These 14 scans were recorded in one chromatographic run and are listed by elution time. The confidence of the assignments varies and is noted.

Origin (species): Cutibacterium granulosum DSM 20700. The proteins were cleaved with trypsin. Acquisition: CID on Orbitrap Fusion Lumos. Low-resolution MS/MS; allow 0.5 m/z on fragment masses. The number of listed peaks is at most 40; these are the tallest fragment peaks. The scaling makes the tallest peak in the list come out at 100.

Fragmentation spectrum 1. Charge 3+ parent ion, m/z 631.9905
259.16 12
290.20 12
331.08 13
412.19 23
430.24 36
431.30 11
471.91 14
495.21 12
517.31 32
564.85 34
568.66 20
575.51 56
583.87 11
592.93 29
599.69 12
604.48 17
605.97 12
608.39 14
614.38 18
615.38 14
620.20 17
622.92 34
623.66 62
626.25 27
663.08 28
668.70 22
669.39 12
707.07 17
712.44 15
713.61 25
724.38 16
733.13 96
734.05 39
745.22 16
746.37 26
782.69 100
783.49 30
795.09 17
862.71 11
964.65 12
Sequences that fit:
1) SDKVEADLAVHPDRWR, probability 90%
Calculated monoisotopic mass: 1892.9493 Da | Error: +0.2 ppm | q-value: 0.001 | Order not fixed by the main ion series: S1-D2, A6-D7, L8-D13, R14-R16
Labelled peaks:
517.31: y3
259.16: y3++
575.51: y9++
668.70: y11++
733.13: y12++
782.69: y13++
564.85: y14+++
331.08: b3
430.24: b4
745.22: b7
614.38: y4-H2O
712.44: y5-NH3
412.19: b4-H2O
622.92: b12-H2O++
626.25: precursor-H2O+++
431.30: b4 13C

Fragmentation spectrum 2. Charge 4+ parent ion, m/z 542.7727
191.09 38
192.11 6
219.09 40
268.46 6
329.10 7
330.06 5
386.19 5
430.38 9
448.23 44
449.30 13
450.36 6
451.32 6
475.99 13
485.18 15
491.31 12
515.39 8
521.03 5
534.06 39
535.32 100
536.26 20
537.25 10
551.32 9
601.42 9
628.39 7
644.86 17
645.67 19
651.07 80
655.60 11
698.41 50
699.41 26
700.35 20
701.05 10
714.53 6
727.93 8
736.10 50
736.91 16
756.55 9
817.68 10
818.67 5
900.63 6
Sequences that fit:
1) ALSGMNAANASIDSSVTFGNLK, probability 60%
2) other, probability 40%
Labelled peaks:
329.10: b4
551.32: b12++
628.39: b7-NH3
698.41: b8-H2O
699.41: b8-H2O 13C

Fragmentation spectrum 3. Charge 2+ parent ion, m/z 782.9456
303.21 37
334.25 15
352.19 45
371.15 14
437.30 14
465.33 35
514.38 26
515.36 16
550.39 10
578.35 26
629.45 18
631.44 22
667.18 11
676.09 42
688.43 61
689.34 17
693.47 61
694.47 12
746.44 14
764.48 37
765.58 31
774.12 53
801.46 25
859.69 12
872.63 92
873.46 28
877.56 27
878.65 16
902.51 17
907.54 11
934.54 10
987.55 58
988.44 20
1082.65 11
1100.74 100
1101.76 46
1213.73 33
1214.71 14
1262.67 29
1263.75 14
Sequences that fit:
1) LTHILDALGNVDRK, probability 99%
Calculated monoisotopic mass: 1563.8733 Da | Error: +2.1 ppm | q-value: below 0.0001 | Order not fixed by the main ion series: L1-T2, N10-D12, R13-K14
Labelled peaks:
303.21: y2
631.44: y5
688.43: y6
801.46: y7
872.63: y8
987.55: y9
1100.74: y10
1213.73: y11
676.09: y12++
352.19: b3
465.33: b4
578.35: b5
693.47: b6
764.48: b7
877.56: b8
934.54: b9
1262.67: b12
1082.65: y10-H2O
334.25: b3-H2O
746.44: b7-H2O
437.30: a4
550.39: a5
774.12: precursor-H2O++
689.34: y6 13C
694.47: b6 13C
873.46: y8 13C
878.65: b8 13C
988.44: y9 13C
1101.76: y10 13C
1214.71: y11 13C
1263.75: b12 13C

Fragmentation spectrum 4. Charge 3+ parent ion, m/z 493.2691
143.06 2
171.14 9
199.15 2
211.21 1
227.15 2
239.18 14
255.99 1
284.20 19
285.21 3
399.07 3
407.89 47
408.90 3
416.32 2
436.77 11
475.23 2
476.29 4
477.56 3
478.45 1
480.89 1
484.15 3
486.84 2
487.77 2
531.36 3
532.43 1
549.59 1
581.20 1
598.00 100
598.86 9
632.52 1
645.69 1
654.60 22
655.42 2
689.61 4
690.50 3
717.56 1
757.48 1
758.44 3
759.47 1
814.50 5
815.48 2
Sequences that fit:
1) VAIPDGHVGFVNPR, probability 90%
Calculated monoisotopic mass: 1476.7837 Da | Error: +1.2 ppm | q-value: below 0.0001 | Source protein: Deoxyuridine 5'-triphosphate nucleotidohydrolase (dut, U1GJK8) | Order not fixed by the main ion series: V1-A2, P4-V8, G9-R14
Labelled peaks:
689.61: y6
598.00: y11++
399.07: y11+++
654.60: y12++
436.77: y12+++
171.14: b2
284.20: b3

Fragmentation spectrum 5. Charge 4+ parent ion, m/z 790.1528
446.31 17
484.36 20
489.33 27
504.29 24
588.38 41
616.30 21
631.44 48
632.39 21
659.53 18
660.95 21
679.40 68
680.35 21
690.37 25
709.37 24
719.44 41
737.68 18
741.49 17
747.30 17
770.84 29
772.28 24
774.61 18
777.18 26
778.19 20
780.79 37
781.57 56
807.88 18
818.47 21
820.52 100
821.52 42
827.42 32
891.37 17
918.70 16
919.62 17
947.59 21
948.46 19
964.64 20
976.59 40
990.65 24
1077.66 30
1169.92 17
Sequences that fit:
1) GIKENHPDVQINLHC(+57.02)HSTTGVTMVTLQK, probability 99%
Calculated monoisotopic mass: 3156.5808 Da | Error: +0.4 ppm | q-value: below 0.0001 | Source protein: Oxaloacetate decarboxylase (H641_04583, U1FCV3) | Order not fixed by the main ion series: G1-H6, P7-D8, V9-I11, N12-S17, T25-K28
Labelled peaks:
489.33: y4
588.38: y5
719.44: y6
820.52: y7
919.62: y8
976.59: y9
1077.66: y10
827.42: y22+++
679.40: b6
891.37: b8
446.31: b8++
616.30: b11++
660.95: b17+++
747.30: b20+++
1169.92: b21++
990.65: b17++ or b9
680.35: b6 13C
821.52: y7 13C

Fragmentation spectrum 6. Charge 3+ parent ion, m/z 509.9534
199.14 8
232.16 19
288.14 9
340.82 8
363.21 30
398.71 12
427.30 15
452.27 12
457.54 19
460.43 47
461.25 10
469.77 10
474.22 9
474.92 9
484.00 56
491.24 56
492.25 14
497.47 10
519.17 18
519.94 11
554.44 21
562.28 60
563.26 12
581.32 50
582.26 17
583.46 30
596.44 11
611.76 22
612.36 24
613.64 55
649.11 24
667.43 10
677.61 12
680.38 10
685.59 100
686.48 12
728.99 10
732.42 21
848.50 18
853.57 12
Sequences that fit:
1) RAGLVVAEGLAQMGR, probability 99%
Calculated monoisotopic mass: 1526.8351 Da | Error: +2.1 ppm | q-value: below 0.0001 | Source protein: Methionine aminopeptidase (map, A0A9X5LUK6) | Order not fixed by the main ion series: R1-V5, G14-R15
Labelled peaks:
232.16: y2
363.21: y3
491.24: y4
562.28: y5
732.42: y7
497.47: b5
596.44: b6
667.43: b7
398.71: b8++
853.57: b9
427.30: b9++
484.00: b10++
583.46: b12++
649.11: b13++
474.22: y4-NH3
474.92: b10-H2O++
677.61: b14++ or y14-H2O++
492.25: y4 13C
563.26: y5 13C

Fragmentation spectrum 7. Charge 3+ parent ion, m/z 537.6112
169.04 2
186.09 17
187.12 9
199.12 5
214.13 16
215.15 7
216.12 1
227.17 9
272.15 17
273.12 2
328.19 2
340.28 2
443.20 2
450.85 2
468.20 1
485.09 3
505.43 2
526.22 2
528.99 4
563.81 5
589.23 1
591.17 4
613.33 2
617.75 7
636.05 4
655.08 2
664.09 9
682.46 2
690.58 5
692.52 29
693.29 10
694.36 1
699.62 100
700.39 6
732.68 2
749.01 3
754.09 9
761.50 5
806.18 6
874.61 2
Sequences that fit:
1) NVATVLLEAGERDHS, probability 99%
Calculated monoisotopic mass: 1609.8060 Da | Error: +3.6 ppm | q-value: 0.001 | Order not fixed by the main ion series: T4-V5, L6-S15
Labelled peaks:
563.81: y10++
664.09: y12++
699.62: y13++
749.01: y14++
214.13: b2
690.58: y13-H2O++
186.09: a2

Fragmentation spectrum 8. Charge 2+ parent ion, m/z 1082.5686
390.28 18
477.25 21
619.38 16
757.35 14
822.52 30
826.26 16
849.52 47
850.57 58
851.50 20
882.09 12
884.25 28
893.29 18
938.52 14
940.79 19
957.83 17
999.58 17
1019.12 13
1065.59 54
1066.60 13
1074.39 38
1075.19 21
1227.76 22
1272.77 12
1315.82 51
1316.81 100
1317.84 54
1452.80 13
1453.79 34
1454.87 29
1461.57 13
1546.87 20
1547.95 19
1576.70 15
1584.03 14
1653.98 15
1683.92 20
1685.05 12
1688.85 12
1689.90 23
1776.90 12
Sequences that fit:
1) GLDLLAEHPNVIC(+57.02)LHTFSK, probability 60%
2) other, probability 40%
Labelled peaks:
619.38: y5
1315.82: y11
1452.80: y12
849.52: b8
1272.77: b12

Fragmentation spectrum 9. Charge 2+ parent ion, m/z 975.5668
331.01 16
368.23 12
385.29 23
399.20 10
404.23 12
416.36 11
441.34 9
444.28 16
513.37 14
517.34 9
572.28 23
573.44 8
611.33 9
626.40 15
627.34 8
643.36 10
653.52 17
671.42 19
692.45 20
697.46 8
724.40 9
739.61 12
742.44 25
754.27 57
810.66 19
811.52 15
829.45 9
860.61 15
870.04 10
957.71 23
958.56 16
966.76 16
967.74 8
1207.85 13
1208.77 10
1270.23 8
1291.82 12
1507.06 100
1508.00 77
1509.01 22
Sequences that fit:
1) GMAAIPSDQIGVAILKPLR, probability 99%
Calculated monoisotopic mass: 1949.1132 Da | Error: +3.0 ppm | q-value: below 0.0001 | Source protein: Transcriptional repressor NrdR (nrdR, U1F2Y4) | Order not fixed by the main ion series: G1-I5, P6-D8, Q9-V12, P17-R19
Labelled peaks:
385.29: y3
513.37: y4
626.40: y5
739.61: y6
810.66: y7
1207.85: y11
1507.06: y14
754.27: y14++
444.28: b5
368.23: y3-NH3
611.33: b7-NH3
416.36: a5
1208.77: y11 13C
1508.00: y14 13C

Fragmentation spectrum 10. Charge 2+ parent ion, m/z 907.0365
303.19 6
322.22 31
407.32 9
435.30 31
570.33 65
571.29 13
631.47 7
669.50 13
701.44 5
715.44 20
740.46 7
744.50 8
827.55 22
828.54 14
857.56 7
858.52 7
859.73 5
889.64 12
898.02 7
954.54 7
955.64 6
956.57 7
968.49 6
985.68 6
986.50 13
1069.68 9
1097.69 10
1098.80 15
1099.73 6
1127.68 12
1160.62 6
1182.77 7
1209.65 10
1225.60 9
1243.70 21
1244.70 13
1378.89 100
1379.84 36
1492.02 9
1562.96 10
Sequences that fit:
1) LHAIPVLLQLPVGAEDK, probability 99%
Calculated monoisotopic mass: 1812.0509 Da | Error: +4.1 ppm | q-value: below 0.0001 | Source protein: Elongation factor G (fusA, A0A9X5LUN3) | Order not fixed by the main ion series: L1-H2, P5-V6, P11-K17
Labelled peaks:
715.44: y7
828.54: y8
956.57: y9
1069.68: y10
1182.77: y11
1378.89: y13
1492.02: y14
1562.96: y15
322.22: b3
435.30: b4
631.47: b6
744.50: b7
857.56: b8
985.68: b9
1098.80: b10
407.32: a4
898.02: precursor-H2O++
1099.73: b10 13C
1379.84: y13 13C

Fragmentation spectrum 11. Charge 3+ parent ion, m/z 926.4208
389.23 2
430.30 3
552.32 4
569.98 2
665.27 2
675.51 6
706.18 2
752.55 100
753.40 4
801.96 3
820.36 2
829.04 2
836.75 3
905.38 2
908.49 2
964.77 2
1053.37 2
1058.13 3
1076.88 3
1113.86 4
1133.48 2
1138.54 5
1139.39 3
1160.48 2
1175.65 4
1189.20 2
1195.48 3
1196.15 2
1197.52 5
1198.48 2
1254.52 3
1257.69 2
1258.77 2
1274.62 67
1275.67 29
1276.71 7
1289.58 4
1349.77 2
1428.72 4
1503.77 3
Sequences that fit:
1) SLADNYWHMGVPGPGGPC(+57.02)SEIYVDR, probability 90%
Calculated monoisotopic mass: 2776.2374 Da | Error: +1.2 ppm | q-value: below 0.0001 | Source protein: Alanine--tRNA ligase (alaS, U1F2J0) | Order not fixed by the main ion series: S1-W7, H8-G10, P12-G13, P14-G16, P17-E20, V23-R25
Labelled peaks:
389.23: y3
552.32: y4
665.27: y5
1138.54: y9
569.98: y9++
1349.77: y12
675.51: y12++
1503.77: y14
752.55: y14++
801.96: y15++
964.77: y18++
1175.65: b10
1274.62: b11
1428.72: b13
820.36: b16++
1139.39: y9 13C
1275.67: b11 13C

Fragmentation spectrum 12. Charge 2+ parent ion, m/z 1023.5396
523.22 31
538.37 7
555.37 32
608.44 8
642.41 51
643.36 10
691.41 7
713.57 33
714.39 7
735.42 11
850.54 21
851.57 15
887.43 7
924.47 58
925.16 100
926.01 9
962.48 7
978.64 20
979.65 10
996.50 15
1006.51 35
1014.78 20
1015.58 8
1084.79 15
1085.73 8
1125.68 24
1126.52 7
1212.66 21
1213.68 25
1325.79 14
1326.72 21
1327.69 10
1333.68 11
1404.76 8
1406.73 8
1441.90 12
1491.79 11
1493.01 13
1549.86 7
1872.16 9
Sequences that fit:
1) VVPYFDLSFQHASGPLLR, probability 90%
Calculated monoisotopic mass: 2045.0734 Da | Error: -4.3 ppm | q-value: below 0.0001 | Source protein: Ribosomal protein uS12 methylthiotransferase RimO (rimO, U1FGD6) | Order not fixed by the main ion series: P3-D6, G14-L17
Labelled peaks:
555.37: y5
642.41: y6
713.57: y7
850.54: y8
978.64: y9
1125.68: y10
1212.66: y11
1325.79: y12
924.47: y16++
1333.68: b11
1404.76: b12
1491.79: b13
1872.16: b17
538.37: y5-NH3
1014.78: precursor-H2O++
643.36: y6 13C
714.39: y7 13C
851.57: y8 13C
979.65: y9 13C
1126.52: y10 13C

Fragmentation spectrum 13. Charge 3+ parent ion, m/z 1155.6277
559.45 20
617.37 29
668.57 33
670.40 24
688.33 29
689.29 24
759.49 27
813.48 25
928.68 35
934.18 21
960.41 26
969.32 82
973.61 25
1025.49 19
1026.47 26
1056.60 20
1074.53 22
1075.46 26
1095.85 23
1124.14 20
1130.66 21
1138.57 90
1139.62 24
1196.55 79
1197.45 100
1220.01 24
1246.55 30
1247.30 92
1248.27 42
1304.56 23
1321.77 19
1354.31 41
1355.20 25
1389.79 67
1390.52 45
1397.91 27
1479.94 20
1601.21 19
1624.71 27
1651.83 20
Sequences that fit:
1) AM(+15.99)LQDIATLTGGQVIAPEVGLKLDQVDLDVLGR, probability 90%
Calculated monoisotopic mass: 3463.8596 Da | Error: +0.5 ppm | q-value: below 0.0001 | Order not fixed by the main ion series: A1-I6, T8-L9, G11-Q13, A16-L28, D29-R33
Labelled peaks:
559.45: y5
969.32: y18++
1025.49: y19++
1075.46: y20++
1196.55: y23++
688.33: b6
759.49: b7
973.61: b9
1074.53: b10
670.40: b6-H2O
1056.60: b10-H2O

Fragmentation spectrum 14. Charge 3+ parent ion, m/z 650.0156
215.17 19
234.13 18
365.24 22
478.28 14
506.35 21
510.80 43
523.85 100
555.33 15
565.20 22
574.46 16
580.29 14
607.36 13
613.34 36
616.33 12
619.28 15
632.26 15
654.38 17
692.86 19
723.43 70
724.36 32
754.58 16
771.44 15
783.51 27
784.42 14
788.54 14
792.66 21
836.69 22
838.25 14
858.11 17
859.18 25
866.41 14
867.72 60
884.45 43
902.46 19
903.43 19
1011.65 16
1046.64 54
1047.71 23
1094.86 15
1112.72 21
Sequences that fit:
1) DVTGTVESIPLIASSIMSK, probability 99%
Calculated monoisotopic mass: 1947.0234 Da | Error: +0.8 ppm | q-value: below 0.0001 | Order not fixed by the main ion series: D1-V2, T3-G4, T5-S8, P10-L11, A13-S14, S18-K19
Labelled peaks:
234.13: y2
365.24: y3
478.28: y4
565.20: y5
723.43: y7
1046.64: y10
523.85: y10++
580.29: y11++
788.54: y15++
867.72: y17++
215.17: b2
902.46: b9
1112.72: b11
613.34: b12++
692.86: b14++
792.66: b16++
858.11: b17++
555.33: b6-H2O
771.44: b8-H2O
884.45: b9-H2O
783.51: b16-H2O++
724.36: y7 13C
1047.71: y10 13C